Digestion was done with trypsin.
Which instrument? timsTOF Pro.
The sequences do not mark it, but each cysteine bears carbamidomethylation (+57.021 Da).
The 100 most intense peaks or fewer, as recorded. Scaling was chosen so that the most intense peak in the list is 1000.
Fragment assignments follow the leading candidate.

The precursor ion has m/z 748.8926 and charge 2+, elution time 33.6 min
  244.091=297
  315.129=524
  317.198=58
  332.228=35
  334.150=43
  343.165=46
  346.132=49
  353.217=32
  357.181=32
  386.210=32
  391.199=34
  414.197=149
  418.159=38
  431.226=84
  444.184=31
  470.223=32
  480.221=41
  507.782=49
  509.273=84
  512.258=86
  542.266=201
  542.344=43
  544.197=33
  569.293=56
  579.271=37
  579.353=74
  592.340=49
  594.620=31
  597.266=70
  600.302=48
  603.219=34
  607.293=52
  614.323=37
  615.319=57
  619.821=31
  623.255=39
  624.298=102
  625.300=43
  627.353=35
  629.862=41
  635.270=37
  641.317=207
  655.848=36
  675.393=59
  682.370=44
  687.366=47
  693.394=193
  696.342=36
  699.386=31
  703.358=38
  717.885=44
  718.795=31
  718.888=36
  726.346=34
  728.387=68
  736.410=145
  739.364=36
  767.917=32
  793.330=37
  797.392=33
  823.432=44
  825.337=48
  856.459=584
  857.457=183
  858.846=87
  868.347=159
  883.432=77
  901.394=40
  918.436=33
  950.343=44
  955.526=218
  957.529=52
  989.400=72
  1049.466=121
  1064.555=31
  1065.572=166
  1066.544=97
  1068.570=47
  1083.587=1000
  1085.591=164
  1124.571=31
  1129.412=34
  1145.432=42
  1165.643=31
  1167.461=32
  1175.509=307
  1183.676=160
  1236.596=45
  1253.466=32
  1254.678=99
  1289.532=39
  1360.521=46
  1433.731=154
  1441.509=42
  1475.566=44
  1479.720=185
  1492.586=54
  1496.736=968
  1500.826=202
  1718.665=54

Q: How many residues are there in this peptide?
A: Peptide length = 13 residues.

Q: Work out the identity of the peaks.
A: 579.353 is y5, 693.394 is y6 +N, 856.459 is y7 +Y, 955.526 is y8 +V, 1083.587 is y9 +Q, 627.353 is y11 2+ +AV, 244.091 is b2 +NE, 315.129 is b3 +A, 414.197 is b4 +V, 542.266 is b5 +Q, 641.317 is b6 +V, 918.436 is b8 +YN, 1066.544 is y9-NH3, 1165.643 is y10-NH3, 624.298 is b6-NH3, 901.394 is b8-NH3, 391.199 is int QVY, 625.300 is b6-NH3 isotope, 857.457 is y7 isotope

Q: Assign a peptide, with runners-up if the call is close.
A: NEAVQVYNGYVLK (prob. 99%)

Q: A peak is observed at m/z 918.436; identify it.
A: The identity of the m/z 918.436 peak is b8: the first 8 residues (NEAVQVYN), charge 1+.

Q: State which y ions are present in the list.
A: y5, y6, y7, y8, y9 and y11.

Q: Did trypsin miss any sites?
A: None.

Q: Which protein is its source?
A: LemA protein (SAMN05444388_113102, A0A1M6S338), residues 152 to 164.